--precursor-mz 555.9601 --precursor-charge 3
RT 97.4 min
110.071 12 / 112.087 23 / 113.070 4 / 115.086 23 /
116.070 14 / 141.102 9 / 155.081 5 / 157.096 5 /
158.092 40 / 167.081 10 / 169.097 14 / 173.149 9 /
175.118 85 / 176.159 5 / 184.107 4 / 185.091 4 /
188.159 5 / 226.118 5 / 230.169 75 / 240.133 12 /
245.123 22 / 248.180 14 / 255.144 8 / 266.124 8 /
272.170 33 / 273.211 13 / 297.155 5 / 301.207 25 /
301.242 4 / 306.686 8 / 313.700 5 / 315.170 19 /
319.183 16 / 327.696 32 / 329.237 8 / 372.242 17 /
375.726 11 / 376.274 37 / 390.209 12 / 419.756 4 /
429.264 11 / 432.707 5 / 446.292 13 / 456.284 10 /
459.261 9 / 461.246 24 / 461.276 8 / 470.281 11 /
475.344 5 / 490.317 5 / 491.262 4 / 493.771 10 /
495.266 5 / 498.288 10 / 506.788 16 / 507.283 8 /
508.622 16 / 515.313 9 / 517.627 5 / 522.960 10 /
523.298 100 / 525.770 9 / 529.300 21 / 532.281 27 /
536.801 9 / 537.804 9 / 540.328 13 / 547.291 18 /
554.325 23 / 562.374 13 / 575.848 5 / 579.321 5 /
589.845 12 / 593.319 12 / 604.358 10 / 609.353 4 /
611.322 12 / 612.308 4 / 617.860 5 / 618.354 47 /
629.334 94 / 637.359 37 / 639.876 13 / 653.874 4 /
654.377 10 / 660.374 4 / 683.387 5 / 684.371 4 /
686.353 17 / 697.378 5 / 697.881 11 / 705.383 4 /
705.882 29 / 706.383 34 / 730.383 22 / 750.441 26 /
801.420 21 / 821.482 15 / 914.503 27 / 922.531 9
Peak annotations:
- y1 +R, 175.12
- y4 +GAS, 390.21
- y5 +A, 461.25
- y6 +A, 532.28
- y7 +P, 629.33
- y7^2, 315.17
- y8 +T, 730.38
- y9 +A, 801.42
- y10 +L, 914.50
- b1 +[+229.1629]-A, 301.21
- b2 +A, 372.24
- b3 +G, 429.26
- y1-NH3, 158.09
- y2-NH3, 245.12
- y7-H2O, 611.32
- y7-NH3, 612.31
- b4-H3PO4, 498.29
- b5-H3PO4^2, 327.70
- b7-H3PO4^2, 419.76
- b8-H3PO4^2, 470.28
- b10-H3PO4^2, 554.33
- b11-H3PO4^2, 589.85
- b12-H3PO4^2, 618.35
- b13-H3PO4^2, 653.87
- a1, 273.21
- precursor-H3PO4^3, 523.30
- int PA-CO, 141.10
- int PA, 169.10
- int PAA, 240.13
- int PAAG, 297.16
- imm(R-NH3), 112.09
- tag ion, 230.17
Sequence: [+229.1629]-AAGS[+79.9663]RLATPAAGASR
Conf.: 0.99
Competing matches: n/a
Elemental formula: C63[13C]4H118N22[15N]O24P
Calculated monoisotopic mass: 1664.8562 Da
Cleavages seen: 11 of 14
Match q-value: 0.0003
Species: Chlamydomonas reinhardtii
Order not fixed by the main ion series: S4-R5, G12-S14

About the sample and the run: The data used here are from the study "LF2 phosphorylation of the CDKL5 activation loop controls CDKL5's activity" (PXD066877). The sample analysed here came from Chlamydomonas reinhardtii. Sample conditions: method: TMT 6-plex, Q Exactive Plus. Proteolytic enzyme: trypsin. Frag. method: HCD.